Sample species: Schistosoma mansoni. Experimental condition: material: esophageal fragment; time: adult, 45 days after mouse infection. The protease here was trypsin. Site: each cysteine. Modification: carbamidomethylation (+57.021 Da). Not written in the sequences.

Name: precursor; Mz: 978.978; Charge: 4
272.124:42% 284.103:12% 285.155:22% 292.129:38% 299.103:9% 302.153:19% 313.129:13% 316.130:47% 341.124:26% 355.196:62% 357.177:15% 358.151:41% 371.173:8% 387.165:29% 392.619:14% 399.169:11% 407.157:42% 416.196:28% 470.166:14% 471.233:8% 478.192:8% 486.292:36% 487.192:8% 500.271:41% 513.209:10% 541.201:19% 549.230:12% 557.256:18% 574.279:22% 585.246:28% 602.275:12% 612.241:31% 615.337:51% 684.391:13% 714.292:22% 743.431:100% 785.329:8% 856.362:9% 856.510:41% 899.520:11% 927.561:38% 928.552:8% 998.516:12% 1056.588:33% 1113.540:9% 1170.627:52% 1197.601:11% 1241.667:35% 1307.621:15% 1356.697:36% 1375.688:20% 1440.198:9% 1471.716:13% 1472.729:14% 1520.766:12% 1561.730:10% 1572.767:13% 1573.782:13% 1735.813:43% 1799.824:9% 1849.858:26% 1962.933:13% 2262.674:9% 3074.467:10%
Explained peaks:
272.124: int. EAA
285.155: int. IGN
292.129: int. YQ
302.153: b3
316.130: int. WE
355.196: y3-H2O
357.177: int. QDL
358.151: int. GNW
387.165: int. WEA
399.169: b4-NH3
407.157: int. YQD
416.196: b4
471.233: int. IGNW
478.192: int. AYQD
486.292: y4
487.192: int. GNWE
500.271: int. KEIE
574.279: a5
585.246: b5-NH3
602.275: b5
615.337: y5
714.292: b6-NH3
743.431: y6
785.329: b7-NH3
856.362: b8-NH3
856.510: y7
927.561: y8
1056.588: y9
1170.627: y10
1241.667: y11
1356.697: y12
1471.716: y13
1472.729: y13 iso1
1520.766: y26²⁺
1572.767: y14
1573.782: y14 iso1
1735.813: y15
Call: MIGNWEAAYQDLQTSLKLDYTDDANEAIKEIEPK - high
Modified residues: none
Formula: C172H266N42O60S
Calculated monoisotopic mass: 3911.8775 Da
Matched intensity: 75%
Backbone bonds with an ion: 16 of 33
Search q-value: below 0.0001
Source protein: Putative heat shock protein 70 (Hsp70)-interacting protein (G4VJJ1)
Protein positions: 181-214
Taxon: Schistosoma mansoni
Measured neutral mass: 3911.883 Da
Order not shown by the fragments: M1-G3, E6-A8, Y9-D19, I31-K34